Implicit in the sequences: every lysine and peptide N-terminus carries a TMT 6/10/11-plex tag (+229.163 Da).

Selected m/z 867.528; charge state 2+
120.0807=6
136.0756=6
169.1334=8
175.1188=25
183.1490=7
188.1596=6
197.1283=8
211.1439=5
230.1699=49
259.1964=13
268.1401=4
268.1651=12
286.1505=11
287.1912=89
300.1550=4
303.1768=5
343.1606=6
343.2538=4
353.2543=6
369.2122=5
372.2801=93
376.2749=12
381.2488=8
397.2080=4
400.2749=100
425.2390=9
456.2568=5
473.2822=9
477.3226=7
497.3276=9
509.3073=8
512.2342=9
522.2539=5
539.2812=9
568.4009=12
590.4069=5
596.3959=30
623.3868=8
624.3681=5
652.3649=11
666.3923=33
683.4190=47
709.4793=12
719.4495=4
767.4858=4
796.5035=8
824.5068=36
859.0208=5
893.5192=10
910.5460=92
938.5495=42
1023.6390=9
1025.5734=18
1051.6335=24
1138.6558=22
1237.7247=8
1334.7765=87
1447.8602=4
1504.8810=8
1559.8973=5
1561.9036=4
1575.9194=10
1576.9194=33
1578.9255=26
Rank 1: GLPVLDNIPLGLQR - 0.99
Chemical formula: C76[13C]4H137N20[15N]O21
Calculated mass: 1733.0402 Da
Share of listed intensity explained: 84%
Bonds covered: 11 of 13
Source protein: RAW (raw, Q9NJ08)
Residues: 475-488
Protein's organism: Drosophila melanogaster
Observed mass: 1733.041 Da
Ions assigned:
- b2, 400.27
- a2, 372.28
- y8, 910.55
- b1, 287.19
- y12, 1334.78
- tag ion, 230.17
- y6, 683.42
- b7, 938.55
- b6, 824.51
- y6-NH3, 666.39
- b4, 596.40
- y1, 175.12
- b8, 1051.63
- y10, 1138.66
- y9, 1025.57
- a1, 259.20
- int PLG, 268.17
- b5, 709.48
- a4, 568.40
- int PVLDNI, 652.36
- y2-NH3, 286.15
- y8-NH3, 893.52
- int PVLD, 425.24
- b3, 497.33
- int PVLDN, 539.28
- y4, 473.28
- a8, 1023.64
- int PLGLQ, 509.31
- int PV, 197.13
- int IPLG, 381.25
- y11, 1237.72
- int PV-CO, 169.13
- y7, 796.50
- int LP-CO, 183.15
- int LDN, 343.16
- y4-NH3, 456.26
- prec-NH3²⁺, 859.02
- int LP, 211.14
- y2, 303.18
- y13, 1447.86

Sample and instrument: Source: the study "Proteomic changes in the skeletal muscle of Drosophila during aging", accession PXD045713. The biological source of the sample is Drosophila melanogaster. Sample details: run type: fraction series; strain: w1118; material: thorax (skeletal muscle), male; mixed conditions: age 1 week and 8 weeks; fraction: 8. The peptides come from proteins digested with trypsin. Run on Orbitrap Fusion, fragmented with HCD.